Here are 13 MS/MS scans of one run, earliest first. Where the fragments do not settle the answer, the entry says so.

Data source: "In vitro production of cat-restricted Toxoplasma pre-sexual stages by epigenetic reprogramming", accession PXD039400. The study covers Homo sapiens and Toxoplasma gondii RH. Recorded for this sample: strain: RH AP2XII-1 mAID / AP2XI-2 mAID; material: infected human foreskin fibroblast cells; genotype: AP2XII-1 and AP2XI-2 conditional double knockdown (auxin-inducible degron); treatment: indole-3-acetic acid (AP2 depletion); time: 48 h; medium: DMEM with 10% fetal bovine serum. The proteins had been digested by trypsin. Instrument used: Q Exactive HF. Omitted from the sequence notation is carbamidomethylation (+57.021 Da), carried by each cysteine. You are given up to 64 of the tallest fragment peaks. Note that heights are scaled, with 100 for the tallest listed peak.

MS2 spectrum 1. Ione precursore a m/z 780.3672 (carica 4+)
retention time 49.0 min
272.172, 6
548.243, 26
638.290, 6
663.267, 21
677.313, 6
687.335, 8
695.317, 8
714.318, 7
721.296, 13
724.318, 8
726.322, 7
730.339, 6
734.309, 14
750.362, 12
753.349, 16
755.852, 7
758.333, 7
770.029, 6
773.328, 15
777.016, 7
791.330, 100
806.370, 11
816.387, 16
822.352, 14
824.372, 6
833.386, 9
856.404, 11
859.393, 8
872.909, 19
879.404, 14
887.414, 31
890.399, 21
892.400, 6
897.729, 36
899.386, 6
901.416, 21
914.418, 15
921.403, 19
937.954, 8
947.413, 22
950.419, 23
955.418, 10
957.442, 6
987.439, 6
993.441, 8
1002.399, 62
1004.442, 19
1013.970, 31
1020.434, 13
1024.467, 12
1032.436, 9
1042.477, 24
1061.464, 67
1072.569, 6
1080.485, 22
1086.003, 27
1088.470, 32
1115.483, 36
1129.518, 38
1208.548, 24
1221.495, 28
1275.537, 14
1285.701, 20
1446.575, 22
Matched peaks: 272.17 [y2], 687.34 [y7], 816.39 [y8], 887.41 [y9], 1024.47 [y10], 755.85 [y15++], 824.37 [y16++], 872.91 [y17++], 901.42 [y18++], 1013.97 [y20++], 1042.48 [y21++], 695.32 [y21+++], 1086.00 [y22++], 1129.52 [y23++], 753.35 [y23+++], 777.02 [y24+++], 1208.55 [y25++], 892.40 [y28+++]
ID: TALSASTASASSGPQGPHAENATHAEASAGEPR (confidence 99%)
Theoretical neutral mass: 3117.4348 Da | Error: +1.6 ppm | Precursor neutral mass: 3117.440 Da
Likely also present: GREPASCEDLCGGGVGADGGGSDR/3 at m/z 779.33, with 548.24 [y6], 663.27 [y7], 734.31 [y8], 791.33 [y9], 890.40 [y10], 947.41 [y11], 1002.40 [b9], 1004.44 [y12], 1061.46 [y13], 1115.48 [b10], 1221.50 [y14], 1446.58 [b14]

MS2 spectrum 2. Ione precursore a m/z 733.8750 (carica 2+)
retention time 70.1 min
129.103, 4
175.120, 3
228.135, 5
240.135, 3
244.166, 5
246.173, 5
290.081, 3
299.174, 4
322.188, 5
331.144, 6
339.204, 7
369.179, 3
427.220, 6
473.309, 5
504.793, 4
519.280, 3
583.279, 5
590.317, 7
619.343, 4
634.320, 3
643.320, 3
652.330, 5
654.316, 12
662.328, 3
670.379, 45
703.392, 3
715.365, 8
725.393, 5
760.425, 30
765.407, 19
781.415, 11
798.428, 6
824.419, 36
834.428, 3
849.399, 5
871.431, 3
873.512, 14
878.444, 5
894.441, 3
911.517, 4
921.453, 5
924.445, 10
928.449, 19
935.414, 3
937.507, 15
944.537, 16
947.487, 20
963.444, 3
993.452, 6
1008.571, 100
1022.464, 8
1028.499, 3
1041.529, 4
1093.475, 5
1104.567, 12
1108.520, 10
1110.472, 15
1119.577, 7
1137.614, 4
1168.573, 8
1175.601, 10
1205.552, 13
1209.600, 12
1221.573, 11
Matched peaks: 583.28 [y5], 654.32 [y6], 824.42 [y8], 937.51 [y9], 1168.57 [y11], 228.14 [b2], 299.17 [b3], 643.32 [b6], 129.10 [y1-H2O], 519.28 [y5-CH4SO], 590.32 [y6-CH4SO], 760.43 [y8-CH4SO], 873.51 [y9-CH4SO]
ID: LNACAIGIATM(ox)STK (confidence 90%)
Theoretical neutral mass: 1465.7269 Da | Error: +5.8 ppm | Precursor neutral mass: 1465.735 Da
Likely also present: VACEPLQPSELPK/2 at m/z 734.38, with 244.17 [y2], 331.14 [b3], 670.38 [y6], 1008.57 [y9], 1137.61 [y10]

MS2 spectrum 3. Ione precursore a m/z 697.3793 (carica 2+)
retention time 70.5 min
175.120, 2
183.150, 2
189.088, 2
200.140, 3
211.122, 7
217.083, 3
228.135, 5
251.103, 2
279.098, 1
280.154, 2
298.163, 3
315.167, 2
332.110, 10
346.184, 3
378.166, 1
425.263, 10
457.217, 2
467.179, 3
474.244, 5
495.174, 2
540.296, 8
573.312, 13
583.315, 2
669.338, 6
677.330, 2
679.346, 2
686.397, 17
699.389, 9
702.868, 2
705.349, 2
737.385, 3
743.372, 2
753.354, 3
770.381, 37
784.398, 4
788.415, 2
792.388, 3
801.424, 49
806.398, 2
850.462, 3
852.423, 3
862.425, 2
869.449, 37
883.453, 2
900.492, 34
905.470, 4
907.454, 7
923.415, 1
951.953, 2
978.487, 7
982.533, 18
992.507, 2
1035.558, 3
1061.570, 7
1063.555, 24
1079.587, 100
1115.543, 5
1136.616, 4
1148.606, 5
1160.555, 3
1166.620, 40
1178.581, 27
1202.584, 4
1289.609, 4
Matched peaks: 175.12 [y1], 425.26 [y3], 540.30 [y4], 669.34 [y5], 770.38 [y6], 869.45 [y7], 982.53 [y8], 1079.59 [y9], 1166.62 [y10], 228.14 [b2], 315.17 [b3], 753.35 [y6-NH3], 852.42 [y7-NH3], 1061.57 [y9-H2O], 1148.61 [y10-H2O], 200.14 [a2]
ID: NLSPLVTEDHIR (confidence 99%)
Theoretical neutral mass: 1392.7361 Da | Error: +5.7 ppm | Precursor neutral mass: 1392.744 Da

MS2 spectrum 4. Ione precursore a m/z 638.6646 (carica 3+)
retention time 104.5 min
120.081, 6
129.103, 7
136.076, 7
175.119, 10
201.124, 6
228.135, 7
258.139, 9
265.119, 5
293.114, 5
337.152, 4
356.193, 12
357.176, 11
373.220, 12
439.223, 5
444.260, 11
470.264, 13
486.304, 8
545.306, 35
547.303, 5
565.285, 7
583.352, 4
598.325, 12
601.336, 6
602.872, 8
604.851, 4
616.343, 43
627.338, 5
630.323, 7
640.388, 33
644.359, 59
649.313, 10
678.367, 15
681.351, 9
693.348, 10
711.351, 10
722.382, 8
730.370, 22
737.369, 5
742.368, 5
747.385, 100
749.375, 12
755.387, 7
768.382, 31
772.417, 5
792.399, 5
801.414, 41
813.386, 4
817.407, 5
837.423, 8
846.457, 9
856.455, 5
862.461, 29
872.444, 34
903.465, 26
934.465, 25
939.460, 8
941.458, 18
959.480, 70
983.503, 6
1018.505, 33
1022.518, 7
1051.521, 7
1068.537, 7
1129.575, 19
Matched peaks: 175.12 [y1], 373.22 [y3], 444.26 [y4], 545.31 [y5], 616.34 [y6], 747.39 [y7], 846.46 [y8], 903.47 [y9], 1018.51 [y10], 228.14 [b2], 357.18 [b3], 470.26 [b4], 583.35 [b5], 1068.54 [b10], 356.19 [y3-NH3], 1051.52 [b10-NH3]
ID: VQEILNQADGVMATAPTR (confidence 99%)
Theoretical neutral mass: 1912.9677 Da | Error: +2.2 ppm | Precursor neutral mass: 1912.972 Da

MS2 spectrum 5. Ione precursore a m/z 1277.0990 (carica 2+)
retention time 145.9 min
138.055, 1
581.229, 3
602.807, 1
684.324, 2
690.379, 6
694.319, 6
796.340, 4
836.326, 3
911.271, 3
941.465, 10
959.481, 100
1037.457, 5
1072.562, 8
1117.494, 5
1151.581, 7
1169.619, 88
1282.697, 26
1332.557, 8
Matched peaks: 690.38 [y6], 959.48 [y9], 1072.56 [y10], 1169.62 [y11], 1282.70 [y12], 941.47 [y9-H2O], 836.33 [b8-H2O]
ID: VSFSCGTDM(ox)GNVLPLPGDNNTITK (confidence 90%)
Theoretical neutral mass: 2552.1887 Da | Error: -2.1 ppm | Precursor neutral mass: 2552.183 Da

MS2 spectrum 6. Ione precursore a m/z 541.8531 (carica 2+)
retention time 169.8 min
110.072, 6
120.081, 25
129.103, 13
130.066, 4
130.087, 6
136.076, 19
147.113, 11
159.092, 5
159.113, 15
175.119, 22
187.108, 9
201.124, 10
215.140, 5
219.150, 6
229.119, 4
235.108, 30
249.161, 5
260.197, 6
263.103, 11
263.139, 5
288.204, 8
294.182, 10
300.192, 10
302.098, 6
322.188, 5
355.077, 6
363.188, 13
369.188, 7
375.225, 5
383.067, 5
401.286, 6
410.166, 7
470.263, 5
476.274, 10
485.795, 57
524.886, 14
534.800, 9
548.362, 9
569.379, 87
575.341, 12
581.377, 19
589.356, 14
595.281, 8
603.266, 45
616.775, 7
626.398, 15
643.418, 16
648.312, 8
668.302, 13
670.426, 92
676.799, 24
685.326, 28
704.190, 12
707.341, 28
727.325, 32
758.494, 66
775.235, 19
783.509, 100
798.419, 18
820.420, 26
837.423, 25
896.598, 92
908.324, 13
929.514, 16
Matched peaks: 175.12 [y1], 288.20 [y2], 401.29 [y3], 569.38 [y5], 670.43 [y6], 783.51 [y7], 896.60 [y8], 187.11 [b2], 300.19 [b3], 159.11 [a2]
ID: SVLLTPALLR (confidence 99%)
Theoretical neutral mass: 1081.6859 Da | Error: +5.3 ppm | Precursor neutral mass: 1081.692 Da

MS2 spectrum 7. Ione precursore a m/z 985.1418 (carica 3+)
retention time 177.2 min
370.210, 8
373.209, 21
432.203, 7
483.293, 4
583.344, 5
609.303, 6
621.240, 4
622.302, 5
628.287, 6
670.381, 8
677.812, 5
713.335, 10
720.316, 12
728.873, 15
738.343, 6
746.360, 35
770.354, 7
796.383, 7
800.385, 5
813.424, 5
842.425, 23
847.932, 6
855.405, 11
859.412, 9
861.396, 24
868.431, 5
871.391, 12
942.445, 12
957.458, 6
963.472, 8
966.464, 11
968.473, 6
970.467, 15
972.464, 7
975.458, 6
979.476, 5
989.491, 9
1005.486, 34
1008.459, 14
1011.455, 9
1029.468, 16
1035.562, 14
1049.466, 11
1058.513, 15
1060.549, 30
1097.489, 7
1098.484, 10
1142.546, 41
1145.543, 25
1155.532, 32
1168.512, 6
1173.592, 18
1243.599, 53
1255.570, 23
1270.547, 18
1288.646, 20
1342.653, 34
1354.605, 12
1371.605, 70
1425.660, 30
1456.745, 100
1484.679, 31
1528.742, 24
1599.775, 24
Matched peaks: 373.21 [y3], 583.34 [y5], 670.38 [y6], 842.43 [y8], 1005.49 [y9], 1142.55 [y10], 1243.60 [y11], 622.30 [y11++], 1342.65 [y12], 1528.74 [y13], 1599.78 [y14], 800.39 [y14++], 609.30 [b5], 738.34 [b6], 942.45 [b8], 1029.47 [b9], 1255.57 [b11], 628.29 [b11++], 1354.61 [b12], 677.81 [b12++], 1425.66 [b13], 713.34 [b13++], 1011.46 [b9-H2O], 966.46 [b17-NH3++], 979.48 [parent-NH3+++]
ID: EKDHVEGFSPEVAWVTHYGDSPLPEK (confidence 99%)
Theoretical neutral mass: 2952.3930 Da | Error: +3.6 ppm | Precursor neutral mass: 2952.404 Da

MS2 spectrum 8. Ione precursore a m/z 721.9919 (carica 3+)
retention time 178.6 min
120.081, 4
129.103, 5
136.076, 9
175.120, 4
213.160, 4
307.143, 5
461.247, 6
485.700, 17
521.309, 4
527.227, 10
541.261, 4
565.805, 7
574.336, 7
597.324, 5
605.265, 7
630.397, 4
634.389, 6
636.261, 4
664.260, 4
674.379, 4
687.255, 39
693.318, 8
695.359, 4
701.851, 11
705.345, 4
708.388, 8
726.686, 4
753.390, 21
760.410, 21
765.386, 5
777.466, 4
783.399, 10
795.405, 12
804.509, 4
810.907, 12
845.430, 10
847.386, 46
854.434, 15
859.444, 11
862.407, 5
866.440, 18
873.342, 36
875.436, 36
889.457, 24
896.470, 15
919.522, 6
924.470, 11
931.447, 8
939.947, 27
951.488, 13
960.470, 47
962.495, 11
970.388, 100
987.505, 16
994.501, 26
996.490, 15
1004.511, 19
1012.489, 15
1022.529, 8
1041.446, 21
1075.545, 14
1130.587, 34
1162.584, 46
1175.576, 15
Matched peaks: 307.14 [y2], 527.23 [y4], 687.26 [y5], 873.34 [y6], 970.39 [y7], 485.70 [y7++], 1041.45 [y8], 605.27 [b5], 847.39 [b7], 960.47 [b8], 129.10 [y1-H2O], 541.26 [b5-CH4SO], 896.47 [b8-CH4SO], 136.08 [immonium Y]
ID: DKDVM(ox)LEIYAPWCGYCK (confidence 99%)
Theoretical neutral mass: 2162.9475 Da | Error: +2.9 ppm | Precursor neutral mass: 2162.954 Da

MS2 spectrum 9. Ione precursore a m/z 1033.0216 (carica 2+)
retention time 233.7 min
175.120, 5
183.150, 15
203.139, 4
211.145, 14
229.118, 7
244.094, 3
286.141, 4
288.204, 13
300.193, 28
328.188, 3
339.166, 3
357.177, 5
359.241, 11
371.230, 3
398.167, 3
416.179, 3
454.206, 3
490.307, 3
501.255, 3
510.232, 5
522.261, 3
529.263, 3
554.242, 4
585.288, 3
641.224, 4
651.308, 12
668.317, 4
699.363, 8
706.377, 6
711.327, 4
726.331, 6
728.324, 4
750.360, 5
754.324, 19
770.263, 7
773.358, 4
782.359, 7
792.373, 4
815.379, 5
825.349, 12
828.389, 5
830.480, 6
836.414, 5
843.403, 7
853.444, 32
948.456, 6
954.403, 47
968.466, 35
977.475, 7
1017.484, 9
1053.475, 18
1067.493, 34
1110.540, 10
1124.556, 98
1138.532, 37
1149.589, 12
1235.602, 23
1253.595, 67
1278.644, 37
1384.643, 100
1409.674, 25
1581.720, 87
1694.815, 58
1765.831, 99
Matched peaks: 203.14 [y2], 300.19 [y3], 371.23 [y4], 1124.56 [y11], 1253.60 [y12], 229.12 [b2], 286.14 [b3], 357.18 [b4], 529.26 [b6], 699.36 [b8], 1149.59 [b12], 1278.64 [b13], 1409.67 [b14], 1581.72 [b16], 1694.82 [b17], 1765.83 [b18], 339.17 [b4-H2O], 782.36 [b16-H2O++], 183.15 [int. PL-CO], 211.15 [int. PL], 244.09 [int. DGA]
ID: LDGATAVALEAHEMGDLAPLA (confidence 99%)
Theoretical neutral mass: 2064.0198 Da | Error: +4.3 ppm | Precursor neutral mass: 2064.029 Da

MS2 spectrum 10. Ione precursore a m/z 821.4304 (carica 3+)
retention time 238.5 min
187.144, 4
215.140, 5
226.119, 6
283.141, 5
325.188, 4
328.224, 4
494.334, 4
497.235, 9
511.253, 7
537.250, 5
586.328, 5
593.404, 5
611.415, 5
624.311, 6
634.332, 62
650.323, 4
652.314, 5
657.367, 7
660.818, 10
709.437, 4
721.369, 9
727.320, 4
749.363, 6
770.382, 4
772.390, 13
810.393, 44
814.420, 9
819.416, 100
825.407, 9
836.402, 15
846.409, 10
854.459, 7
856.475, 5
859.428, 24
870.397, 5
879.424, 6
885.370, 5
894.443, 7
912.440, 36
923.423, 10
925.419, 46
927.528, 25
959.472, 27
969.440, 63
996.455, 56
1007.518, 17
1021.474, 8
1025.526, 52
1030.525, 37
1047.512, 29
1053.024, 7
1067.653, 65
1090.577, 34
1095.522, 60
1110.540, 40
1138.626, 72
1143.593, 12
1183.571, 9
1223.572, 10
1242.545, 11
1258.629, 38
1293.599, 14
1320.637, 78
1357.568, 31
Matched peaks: 537.25 [y4], 650.32 [y5], 721.37 [y6], 836.40 [y7], 923.42 [y8], 1242.55 [y11], 1357.57 [y12], 215.14 [b2], 328.22 [b3], 611.42 [b6], 586.33 [y5-CH4SO], 657.37 [y6-CH4SO], 859.43 [y8-CH4SO], 1047.51 [y10-CH4SO], 494.33 [b5-H2O], 593.40 [b6-H2O], 187.14 [a2]
ID: TIILAVIPANVDMSTSDALQM(ox)SR (confidence 75%) or TIILAVIPANVDM(ox)STSDALQMSR (confidence 15%)
Same sequence; the site is what is uncertain.
Precursor neutral mass: 2461.269 Da
Likely also present: KGNPALEDSLIPQVADWYANTR/3 at m/z 820.09, with 624.31 [y5], 810.39 [y6], 825.41 [b8], 912.44 [b9], 925.42 [y7], 996.46 [y8], 1025.53 [b10], 1095.52 [y9], 1320.64 [y11]

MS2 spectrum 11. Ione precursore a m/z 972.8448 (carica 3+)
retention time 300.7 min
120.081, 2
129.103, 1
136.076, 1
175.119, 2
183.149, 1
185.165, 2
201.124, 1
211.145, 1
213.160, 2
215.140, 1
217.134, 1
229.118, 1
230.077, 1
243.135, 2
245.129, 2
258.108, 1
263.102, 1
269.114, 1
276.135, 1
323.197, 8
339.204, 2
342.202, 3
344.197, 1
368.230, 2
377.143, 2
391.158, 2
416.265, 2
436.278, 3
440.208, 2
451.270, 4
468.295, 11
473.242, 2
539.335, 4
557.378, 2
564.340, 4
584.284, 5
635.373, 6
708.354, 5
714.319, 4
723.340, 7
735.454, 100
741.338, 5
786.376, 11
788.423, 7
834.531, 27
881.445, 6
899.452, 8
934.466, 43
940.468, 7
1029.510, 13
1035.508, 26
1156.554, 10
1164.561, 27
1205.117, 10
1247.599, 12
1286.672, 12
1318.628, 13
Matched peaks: 175.12 [y1], 468.30 [y4], 539.34 [y5], 735.45 [y7], 368.23 [y7++], 834.53 [y8], 276.14 [b3], 391.16 [b4], 786.38 [b9], 899.45 [b10], 451.27 [y4-NH3], 881.45 [b10-H2O], 185.17 [int. VL-CO], 201.12 [int. EV-CO], 213.16 [int. VL], 215.14 [int. LE-CO], 229.12 [int. EV], 243.14 [int. LE], 258.11 [int. EQ], 263.10 [int. FD], 342.20 [int. EVL], 120.08 [immonium F]
ID: GAFDPAGGLLEDGNGEVLEQLVPVAPPVR (confidence 90%)
Theoretical neutral mass: 2915.5029 Da | Error: +3.3 ppm | Precursor neutral mass: 2915.513 Da

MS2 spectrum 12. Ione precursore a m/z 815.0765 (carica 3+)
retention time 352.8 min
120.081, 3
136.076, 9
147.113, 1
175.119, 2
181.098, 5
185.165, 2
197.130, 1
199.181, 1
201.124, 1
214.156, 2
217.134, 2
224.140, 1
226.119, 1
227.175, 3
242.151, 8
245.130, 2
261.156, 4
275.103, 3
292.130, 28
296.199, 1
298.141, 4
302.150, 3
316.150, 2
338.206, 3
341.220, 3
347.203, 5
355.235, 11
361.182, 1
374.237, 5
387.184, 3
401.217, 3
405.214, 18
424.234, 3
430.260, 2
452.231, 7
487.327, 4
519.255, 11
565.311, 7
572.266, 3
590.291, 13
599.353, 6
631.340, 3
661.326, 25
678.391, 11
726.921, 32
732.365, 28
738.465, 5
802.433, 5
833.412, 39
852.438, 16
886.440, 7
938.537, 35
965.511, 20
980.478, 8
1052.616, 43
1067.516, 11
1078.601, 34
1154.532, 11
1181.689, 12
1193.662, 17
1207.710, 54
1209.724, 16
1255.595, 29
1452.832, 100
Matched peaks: 175.12 [y1], 347.20 [y3], 519.26 [y5], 590.29 [y6], 661.33 [y7], 732.37 [y8], 833.41 [y9], 980.48 [y10], 1067.52 [y11], 1154.53 [y12], 1255.60 [y13], 316.15 [b3], 387.18 [b4], 572.27 [b6], 298.14 [b3-H2O], 120.08 [immonium F]
ID: DSIANAFLDKLTSSFTAAAGDATR (confidence 99%)
Theoretical neutral mass: 2442.2027 Da | Error: +2.0 ppm | Precursor neutral mass: 2442.208 Da

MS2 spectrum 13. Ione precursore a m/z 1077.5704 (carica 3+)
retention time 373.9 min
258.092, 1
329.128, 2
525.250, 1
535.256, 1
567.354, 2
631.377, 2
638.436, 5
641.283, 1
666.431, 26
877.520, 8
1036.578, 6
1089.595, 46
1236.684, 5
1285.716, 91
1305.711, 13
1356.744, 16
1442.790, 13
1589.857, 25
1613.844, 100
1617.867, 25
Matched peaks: 631.38 [y5], 877.52 [y7], 1089.60 [y9], 1285.72 [y11], 1356.74 [y12], 1613.84 [y14], 666.43 [b6], 1036.58 [b10], 1236.68 [b12], 1617.87 [b15], 1305.71 [b13-H2O], 638.44 [a6], 258.09 [int. PC], 329.13 [int. PCA], 525.25 [int. PCAPV]
ID: RPSLLVPGTDSLSFFPCAPVPDFVETLIR (confidence 90%)
Theoretical neutral mass: 3229.6846 Da | Error: +1.5 ppm | Precursor neutral mass: 3229.689 Da